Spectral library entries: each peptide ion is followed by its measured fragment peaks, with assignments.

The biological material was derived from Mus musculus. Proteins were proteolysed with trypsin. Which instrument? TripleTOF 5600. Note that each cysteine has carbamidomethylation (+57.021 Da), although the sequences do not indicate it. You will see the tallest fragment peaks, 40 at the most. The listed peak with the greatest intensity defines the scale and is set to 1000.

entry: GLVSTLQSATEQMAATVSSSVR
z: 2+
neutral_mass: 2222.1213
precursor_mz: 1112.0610
mz: [877.463, 1366.652, 1136.583, 1437.691, 806.440, 1265.612, 1101.604, 1366.681, 735.409, 634.342, 1008.499, 535.281, 535.296, 1437.727, 1130.587, 553.338, 284.157, 422.237, 270.182, 1129.603, 582.309, 1313.615, 136.077, 877.493, 242.152, 1366.605, 356.220, 436.241, 728.400, 1261.629, 369.203, 201.116, 216.098, 440.249, 1437.650, 175.122, 751.393, 442.248, 499.245, 1008.535]
i: [1000, 839, 756, 756, 730, 675, 639, 618, 569, 561, 538, 516, 516, 514, 475, 454, 436, 435, 410, 403, 395, 395, 377, 374, 371, 351, 350, 350, 347, 343, 338, 332, 326, 322, 322, 320, 313, 312, 312, 299]
ann: ["y9", "y13", "y11", "y14", "y8", "y12", null, null, "y7", "y6", "y10", "y5", null, null, null, "b6-H2O", null, null, "b3", null, null, null, null, null, null, null, null, null, null, null, null, null, "internal QS", "b5-H2O", null, null, null, null, null, null]
Certainty: 99%

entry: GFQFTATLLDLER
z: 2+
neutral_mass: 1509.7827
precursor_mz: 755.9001
mz: [1031.559, 1178.641, 859.493, 120.080, 930.523, 417.240, 205.097, 1178.673, 1031.591, 359.168, 532.265, 333.150, 645.357, 175.120, 930.546, 177.100, 1178.609, 231.109, 417.258, 758.435, 1197.621, 645.375, 403.204, 215.141, 230.112, 412.182, 276.134, 136.074, 1160.608, 514.222, 301.190, 1160.669, 378.183, 1031.626, 1013.579, 431.197, 221.107, 230.129, 287.136, 534.302]
i: [1000, 692, 667, 597, 573, 502, 429, 429, 428, 407, 383, 359, 357, 336, 333, 310, 286, 265, 263, 263, 247, 238, 223, 217, 215, 212, 198, 193, 193, 192, 182, 182, 181, 174, 169, 169, 168, 168, 168, 168]
ann: ["y9", "y10", "y7", "imm(F)", "y8", "y3", "b2", null, null, null, "y4", "b3", "y5", "y1", null, "a2", null, null, null, "y6", null, null, null, "internal TL", null, null, "internal FQ", null, null, null, null, null, null, null, "y9-H2O", null, null, null, "y2-NH3", null]
Certainty: 99%

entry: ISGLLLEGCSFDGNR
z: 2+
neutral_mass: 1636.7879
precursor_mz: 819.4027
mz: [258.146, 346.187, 1041.414, 1154.513, 1154.456, 1154.476, 912.379, 371.232, 912.354, 1041.379, 1267.558, 240.131, 1041.452, 343.234, 695.313, 240.144, 1267.603, 326.212, 439.294, 484.313, 284.197, 912.319, 175.122, 855.355, 312.136, 757.339, 905.421, 773.398, 1410.731, 461.212, 120.081, 353.223, 636.349, 329.163, 379.183, 665.322, 456.325, 1136.477, 269.180, 227.172]
i: [1000, 885, 629, 543, 513, 513, 509, 444, 443, 427, 394, 362, 360, 329, 281, 262, 247, 219, 216, 214, 187, 181, 170, 165, 163, 154, 154, 149, 149, 149, 148, 148, 148, 146, 141, 138, 138, 137, 133, 132]
ann: ["b3", "y3", "y9", null, null, "y10", null, "b4", "y8", null, "y11", "b3-H2O", null, "a4", "y6", null, null, null, null, "b5", "internal GLL", null, "y1", "y7", null, null, null, null, null, "y4", "imm(F)", "b4-H2O", null, "y3-NH3", null, null, null, "y10-H2O", null, null]
Certainty: 99%